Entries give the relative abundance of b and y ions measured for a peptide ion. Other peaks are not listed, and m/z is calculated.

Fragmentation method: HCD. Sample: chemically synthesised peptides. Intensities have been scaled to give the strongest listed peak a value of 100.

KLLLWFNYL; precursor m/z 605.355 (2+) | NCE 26
132.10   59 [y1]
242.19   5 [b2]
295.17   47 [y2]
355.27   23 [b3]
409.21   8 [y3]
458.28   5 [b7^2+]
468.35   47 [b4]
539.81   19 [b8^2+]
556.28   10 [y4]
654.43   50 [b5]
742.36   12 [y5]
801.50   33 [b6]
915.55   100 [b7]
1078.61   64 [b8]

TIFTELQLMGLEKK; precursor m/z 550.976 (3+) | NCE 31
147.11   5 [y1]
215.14   35 [b2]
275.21   11 [y2]
287.68   1 [y5^2+]
362.21   2 [b3]
404.25   4 [y3]
409.74   1 [y7^2+]
463.26   3 [b4]
473.77   2 [y8^2+]
517.33   2 [y4]
530.32   7 [y9^2+]
574.36   19 [y5]
592.30   1 [b5]
594.84   13 [y10^2+]
645.36   26 [y11^2+]
705.40   20 [y6]
718.89   100 [y12^2+]
775.44   3 [y13^2+]
818.48   18 [y7]
833.44   1 [b7]
946.52   13 [b8]
946.54   13 [y8]
1059.62   9 [y9]
1188.67   8 [y10]
1289.71   2 [y11]

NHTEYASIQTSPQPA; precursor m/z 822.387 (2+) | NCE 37
187.11   100 [y2]
252.11   31 [b2]
315.17   1 [y3]
353.16   9 [b3]
402.17   1 [b7^2+]
412.22   9 [y4]
482.20   16 [b4]
499.25   2 [y5]
645.26   14 [b5]
716.30   18 [b6]
803.33   15 [b7]
916.42   8 [b8]
1044.47   6 [b9]
1145.52   2 [b10]
1232.55   2 [b11]

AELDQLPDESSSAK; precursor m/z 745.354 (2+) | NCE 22
147.11   1 [y1]
201.09   18 [b2]
218.15   1 [y2]
305.18   1 [y3]
314.17   9 [b3]
392.21   2 [y4]
410.69   1 [y8^2+]
429.20   10 [b4]
467.23   1 [y9^2+]
479.25   4 [y5]
531.26   2 [y10^2+]
557.26   17 [b5]
588.77   1 [y11^2+]
608.29   2 [y6]
645.31   19 [y12^2+]
670.34   40 [b6]
709.84   1 [y13^2+]
723.32   2 [y7]
767.39   1 [b7]
820.37   100 [y8]
882.42   1 [b8]
933.45   19 [y9]
1011.46   1 [b9]
1061.51   7 [y10]
1098.49   1 [b10]
1176.54   10 [y11]
1185.53   1 [b11]
1272.56   1 [b12]
1289.62   3 [y12]
1343.60   1 [b13]

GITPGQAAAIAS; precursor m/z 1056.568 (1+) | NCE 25
272.16   1 [b3]
503.28   1 [y6]
554.29   7 [b6]
625.33   20 [b7]
631.34   1 [y7]
696.37   31 [b8]
767.40   68 [b9]
785.42   88 [y9]
880.49   100 [b10]
886.46   22 [y10]
951.53   50 [b11]

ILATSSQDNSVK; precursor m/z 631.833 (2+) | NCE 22
147.11   8 [y1]
227.18   100 [b2]
246.18   2 [y2]
298.21   38 [b3]
333.21   3 [y3]
399.26   17 [b4]
432.71   2 [y8^2+]
447.26   4 [y4]
483.23   5 [y9^2+]
486.29   3 [b5]
518.75   27 [y10^2+]
562.28   7 [y5]
573.32   1 [b6]
575.29   19 [y11^2+]
690.34   8 [y6]
701.38   3 [b7]
777.37   21 [y7]
816.41   2 [b8]
864.41   34 [y8]
965.45   42 [y9]
1017.48   1 [b10]
1036.49   98 [y10]
1149.57   6 [y11]

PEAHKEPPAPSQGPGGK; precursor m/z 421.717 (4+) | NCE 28
147.11   3 [y1]
179.61   10 [y4^2+]
204.13   6 [y2]
208.12   7 [y5^2+]
227.10   7 [b2]
261.16   8 [y3]
282.15   8 [b5^2+]
296.15   5 [b8^3+]
319.83   7 [b9^3+]
346.67   17 [b6^2+]
352.18   9 [b10^3+]
358.21   25 [y4]
364.19   28 [y8^2+]
381.19   10 [b11^3+]
395.20   11 [b7^2+]
415.23   48 [y5]
443.72   10 [b8^2+]
479.24   100 [b9^2+]
543.29   9 [y6]
563.29   9 [b5]
571.29   10 [b11^2+]
630.32   21 [y7]
692.34   7 [b6]
727.37   11 [y8]

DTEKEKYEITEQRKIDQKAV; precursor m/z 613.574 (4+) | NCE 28
118.09   29 [y1]
189.12   46 [y2]
217.08   42 [b2]
317.22   8 [y3]
445.28   17 [y4]
447.71   18 [b7^2+]
476.94   10 [y12^3+]
512.24   27 [b8^2+]
519.96   6 [y13^3+]
543.32   33 [y9^2+]
560.30   15 [y5]
568.78   31 [b9^2+]
574.31   26 [y14^3+]
607.85   14 [y10^2+]
617.01   9 [y15^3+]
658.37   100 [y11^2+]
660.02   11 [y16^3+]
669.67   76 [b16^3+]
683.82   15 [b11^2+]
702.72   29 [y17^3+]
712.36   17 [b17^3+]
714.91   44 [y12^2+]
731.36   23 [b6]
745.74   61 [y18^3+]
755.06   78 [b18^3+]
778.74   30 [b19^3+]
779.42   62 [y19^3+]
779.43   62 [y13^2+]

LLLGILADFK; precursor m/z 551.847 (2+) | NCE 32
147.11   33 [y1]
227.18   93 [b2]
294.18   40 [y2]
340.26   4 [b3]
397.28   11 [b4]
409.21   18 [y3]
438.76   2 [y8^2+]
480.25   25 [y4]
510.36   2 [b5]
593.33   35 [y5]
706.41   15 [y6]
763.43   83 [y7]
876.52   100 [y8]
989.60   11 [y9]

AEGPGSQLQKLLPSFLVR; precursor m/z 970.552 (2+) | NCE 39
175.12   36 [y1]
201.09   7 [b2]
258.11   8 [b3]
274.19   7 [y2]
387.27   7 [y3]
412.18   3 [b5]
499.21   3 [b6]
534.34   6 [y4]
621.37   6 [y5]
627.27   5 [b7]
718.42   100 [y6]
740.36   4 [b8]
764.96   1 [y13^2+]
831.51   53 [y7]
842.00   4 [y15^2+]
868.42   1 [b9]
870.51   4 [y16^2+]
944.59   57 [y8]
1072.69   49 [y9]
1109.59   4 [b11]
1200.75   43 [y10]
1222.68   2 [b12]
1313.83   30 [y11]
1441.89   8 [y12]
1528.92   4 [y13]
1585.94   4 [y14]
1740.02   1 [y16]

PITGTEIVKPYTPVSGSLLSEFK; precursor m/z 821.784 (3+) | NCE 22
147.11   14 [y1]
211.14   28 [b2]
294.18   23 [y2]
312.19   16 [b3]
369.21   8 [b4]
470.26   8 [b5]
510.26   13 [y4]
582.32   100 [y11^2+]
599.30   17 [b6]
600.34   9 [b11^2+]
623.34   12 [y5]
632.84   20 [y12^2+]
650.86   49 [b12^2+]
699.39   9 [b13^2+]
712.39   20 [b7]
748.92   38 [b14^2+]
762.90   43 [y14^2+]
792.44   23 [b15^2+]
811.46   45 [b8]
826.95   25 [y15^2+]
876.48   12 [y16^2+]
880.48   27 [y8]
933.02   18 [y17^2+]
939.55   13 [b9]
967.51   45 [y9]
977.55   7 [b19^2+]
997.55   23 [y18^2+]
1066.58   8 [y10]
1076.58   18 [y20^2+]
1085.59   7 [b21^2+]
1127.10   41 [y21^2+]
1163.63   68 [y11]
1264.68   12 [y12]
1300.71   25 [b12]
1524.79   6 [y14]

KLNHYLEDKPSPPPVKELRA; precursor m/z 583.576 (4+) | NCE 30
242.19   8 [b2]
308.69   9 [y5^2+]
356.23   6 [b3]
359.24   14 [y3]
385.22   8 [b6^2+]
397.57   19 [y11^3+]
406.75   5 [y7^2+]
440.27   19 [y12^3+]
449.74   6 [b7^2+]
455.28   21 [y8^2+]
474.92   25 [b12^3+]
478.61   12 [y13^3+]
488.28   27 [y4]
493.29   17 [b4]
503.81   100 [y9^2+]
507.26   37 [b8^2+]
507.27   37 [b13^3+]
539.62   13 [b14^3+]
547.32   21 [y10^2+]
559.32   6 [y15^3+]
571.30   45 [b9^2+]
595.85   88 [y11^2+]
613.67   5 [y16^3+]
616.38   36 [y5]
656.35   11 [b5]
658.35   6 [b17^3+]
659.36   16 [y17^3+]
663.35   8 [b11^2+]
696.05   11 [b18^3+]
697.37   34 [y18^3+]
711.87   7 [b12^2+]
715.45   15 [y6]
717.41   7 [y13^2+]
735.07   36 [y19^3+]
760.40   9 [b13^2+]
769.44   7 [b6]
812.50   38 [y7]
858.46   7 [b15^2+]
898.48   15 [b7]
909.55   14 [y8]
920.00   7 [y16^2+]
1013.51   21 [b8]

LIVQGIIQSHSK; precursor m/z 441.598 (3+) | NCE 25
147.11   50 [y1]
227.18   100 [b2]
234.14   20 [y2]
350.19   20 [y6^2+]
371.20   55 [y3]
406.73   11 [y7^2+]
435.25   19 [y8^2+]
458.24   81 [y4]
499.27   54 [y9^2+]
511.32   14 [b5]
548.81   83 [y10^2+]
586.29   59 [y5]
605.35   26 [y11^2+]
699.38   55 [y6]
812.46   12 [y7]
869.48   92 [y8]